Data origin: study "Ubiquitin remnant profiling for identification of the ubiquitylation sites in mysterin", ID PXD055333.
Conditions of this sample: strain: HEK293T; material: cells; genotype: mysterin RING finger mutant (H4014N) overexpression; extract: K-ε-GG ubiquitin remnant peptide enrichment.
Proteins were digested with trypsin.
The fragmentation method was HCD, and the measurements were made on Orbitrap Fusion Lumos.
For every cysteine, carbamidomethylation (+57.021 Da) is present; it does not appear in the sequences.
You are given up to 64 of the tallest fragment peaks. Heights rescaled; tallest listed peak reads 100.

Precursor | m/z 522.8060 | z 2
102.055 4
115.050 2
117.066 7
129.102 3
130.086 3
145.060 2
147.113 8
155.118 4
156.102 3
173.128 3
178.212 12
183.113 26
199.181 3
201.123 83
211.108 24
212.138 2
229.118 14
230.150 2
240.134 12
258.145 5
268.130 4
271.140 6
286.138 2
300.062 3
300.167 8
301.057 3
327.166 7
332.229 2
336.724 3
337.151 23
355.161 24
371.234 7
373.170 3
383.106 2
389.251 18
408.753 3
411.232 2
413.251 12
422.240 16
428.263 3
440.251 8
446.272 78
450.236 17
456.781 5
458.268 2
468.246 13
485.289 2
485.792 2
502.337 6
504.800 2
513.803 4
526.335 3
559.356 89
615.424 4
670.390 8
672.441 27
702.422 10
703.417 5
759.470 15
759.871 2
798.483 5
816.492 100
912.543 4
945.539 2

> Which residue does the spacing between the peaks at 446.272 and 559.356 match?
Gap 113.084: leucine or isoleucine (L/I), residue mass 113.084.

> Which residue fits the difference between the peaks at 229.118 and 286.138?
The interval measures 57.020 and matches glycine (G), residue mass 57.021.

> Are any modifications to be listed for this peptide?
Yes, this peptide has a diglycine remnant of ubiquitin on K8.

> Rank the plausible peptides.
1. EVGSIIGK(gg)K - high

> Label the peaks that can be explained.
102.055 (a1) | 117.066 (GS-CO internal) | 129.102 (y1-H2O) | 130.086 (y1-NH3) | 145.060 (GS internal) | 147.113 (y1) | 201.123 (a2) | 211.108 (b2-H2O) | 229.118 (b2) | 258.145 (a3) | 268.130 (b3-H2O) | 286.138 (b3) | 300.167 (GK(gg) internal) | 336.724 (y5(2+)) | 355.161 (b4-H2O) | 371.234 (y6-H2O(2+)) | 373.170 (b4) | 389.251 (y2) | 408.753 (y7(2+)) | 413.251 (IGK(gg) internal) | 428.263 (y3-H2O) | 446.272 (y3) | 468.246 (b5-H2O) | 513.803 (prec-H2O(2+)) | 526.335 (IIGK(gg) internal) | 559.356 (y4) | 672.441 (y5) | 759.470 (y6) | 798.483 (y7-H2O) | 816.492 (y7)

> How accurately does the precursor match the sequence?
We calculate m/z 522.8060, so the error is -0.1 ppm.

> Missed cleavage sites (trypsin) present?
Zero missed sites.